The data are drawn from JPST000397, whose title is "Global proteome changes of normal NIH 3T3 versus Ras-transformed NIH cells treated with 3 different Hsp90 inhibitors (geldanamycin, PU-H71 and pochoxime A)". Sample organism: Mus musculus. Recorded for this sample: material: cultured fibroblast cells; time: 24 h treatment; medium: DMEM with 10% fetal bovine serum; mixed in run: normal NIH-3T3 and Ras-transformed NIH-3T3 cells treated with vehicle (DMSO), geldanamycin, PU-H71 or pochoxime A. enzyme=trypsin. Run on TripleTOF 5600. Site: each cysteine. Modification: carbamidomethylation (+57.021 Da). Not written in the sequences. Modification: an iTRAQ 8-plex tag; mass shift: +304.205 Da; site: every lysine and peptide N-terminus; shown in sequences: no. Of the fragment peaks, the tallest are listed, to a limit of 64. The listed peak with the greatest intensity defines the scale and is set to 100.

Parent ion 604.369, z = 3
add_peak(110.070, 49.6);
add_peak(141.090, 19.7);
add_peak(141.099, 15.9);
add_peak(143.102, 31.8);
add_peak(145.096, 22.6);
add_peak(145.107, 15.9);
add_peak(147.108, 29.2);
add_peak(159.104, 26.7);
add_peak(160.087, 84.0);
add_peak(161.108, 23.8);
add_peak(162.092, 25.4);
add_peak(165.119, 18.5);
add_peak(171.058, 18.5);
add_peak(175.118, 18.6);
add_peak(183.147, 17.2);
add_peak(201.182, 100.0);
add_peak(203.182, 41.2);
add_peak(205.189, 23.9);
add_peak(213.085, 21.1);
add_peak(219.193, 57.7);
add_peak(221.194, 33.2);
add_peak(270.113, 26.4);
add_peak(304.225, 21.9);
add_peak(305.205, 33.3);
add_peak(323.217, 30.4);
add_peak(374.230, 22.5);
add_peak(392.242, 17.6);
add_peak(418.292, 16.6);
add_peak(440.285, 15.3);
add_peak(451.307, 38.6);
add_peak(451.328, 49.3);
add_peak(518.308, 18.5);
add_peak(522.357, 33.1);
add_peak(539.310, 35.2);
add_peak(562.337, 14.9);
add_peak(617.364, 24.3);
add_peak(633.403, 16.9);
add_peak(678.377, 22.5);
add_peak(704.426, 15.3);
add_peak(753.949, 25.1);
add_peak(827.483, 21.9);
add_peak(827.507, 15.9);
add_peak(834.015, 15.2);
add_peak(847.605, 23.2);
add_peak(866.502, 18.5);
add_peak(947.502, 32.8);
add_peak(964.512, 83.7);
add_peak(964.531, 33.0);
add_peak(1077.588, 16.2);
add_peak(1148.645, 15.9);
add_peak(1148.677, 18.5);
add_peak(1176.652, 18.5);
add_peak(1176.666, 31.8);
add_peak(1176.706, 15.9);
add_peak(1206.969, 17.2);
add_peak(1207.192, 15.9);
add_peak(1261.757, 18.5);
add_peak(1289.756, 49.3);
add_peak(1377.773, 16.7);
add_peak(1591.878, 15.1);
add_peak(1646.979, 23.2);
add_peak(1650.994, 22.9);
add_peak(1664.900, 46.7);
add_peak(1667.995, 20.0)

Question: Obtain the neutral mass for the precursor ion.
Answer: Using (m/z − 1.00728) × 3, the mass is 1810.085 Da.

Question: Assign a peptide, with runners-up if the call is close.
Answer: SFRPGDIVLAK
Certainty: fairly confident, 95%
Next best: -

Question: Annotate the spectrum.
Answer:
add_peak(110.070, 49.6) ?;
add_peak(141.090, 19.7) ?;
add_peak(141.099, 15.9) ?;
add_peak(143.102, 31.8) ?;
add_peak(145.096, 22.6) ?;
add_peak(145.107, 15.9) ?;
add_peak(147.108, 29.2) ?;
add_peak(159.104, 26.7) ?;
add_peak(160.087, 84.0) ?;
add_peak(161.108, 23.8) ?;
add_peak(162.092, 25.4) ?;
add_peak(165.119, 18.5) ?;
add_peak(171.058, 18.5) ?;
add_peak(175.118, 18.6) ?;
add_peak(183.147, 17.2) ?;
add_peak(201.182, 100.0) ?;
add_peak(203.182, 41.2) ?;
add_peak(205.189, 23.9) ?;
add_peak(213.085, 21.1) ?;
add_peak(219.193, 57.7) ?;
add_peak(221.194, 33.2) ?;
add_peak(270.113, 26.4) ?;
add_peak(304.225, 21.9) ?;
add_peak(305.205, 33.3) ?;
add_peak(323.217, 30.4) ?;
add_peak(374.230, 22.5) ?;
add_peak(392.242, 17.6) b1;
add_peak(418.292, 16.6) ?;
add_peak(440.285, 15.3) ?;
add_peak(451.307, 38.6) ?;
add_peak(451.328, 49.3) ?;
add_peak(518.308, 18.5) ?;
add_peak(522.357, 33.1) y2;
add_peak(539.310, 35.2) b2;
add_peak(562.337, 14.9) ?;
add_peak(617.364, 24.3) ?;
add_peak(633.403, 16.9) ?;
add_peak(678.377, 22.5) b3-NH3;
add_peak(704.426, 15.3) ?;
add_peak(753.949, 25.1) ?;
add_peak(827.483, 21.9) ?;
add_peak(827.507, 15.9) ?;
add_peak(834.015, 15.2) ?;
add_peak(847.605, 23.2) y5;
add_peak(866.502, 18.5) ?;
add_peak(947.502, 32.8) b6-NH3;
add_peak(964.512, 83.7) b6;
add_peak(964.531, 33.0) ?;
add_peak(1077.588, 16.2) b7;
add_peak(1148.645, 15.9) ?;
add_peak(1148.677, 18.5) a8;
add_peak(1176.652, 18.5) ?;
add_peak(1176.666, 31.8) b8;
add_peak(1176.706, 15.9) ?;
add_peak(1206.969, 17.2) ?;
add_peak(1207.192, 15.9) ?;
add_peak(1261.757, 18.5) a9;
add_peak(1289.756, 49.3) b9;
add_peak(1377.773, 16.7) ?;
add_peak(1591.878, 15.1) ?;
add_peak(1646.979, 23.2) ?;
add_peak(1650.994, 22.9) ?;
add_peak(1664.900, 46.7) ?;
add_peak(1667.995, 20.0) ?

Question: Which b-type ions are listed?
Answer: b1, b2, b6, b7, b8 and b9.

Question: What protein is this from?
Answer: Exosome complex component CSL4 (Exosc1, Q9DAA6), residues 121 to 131.

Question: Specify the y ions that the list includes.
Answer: y2 and y5.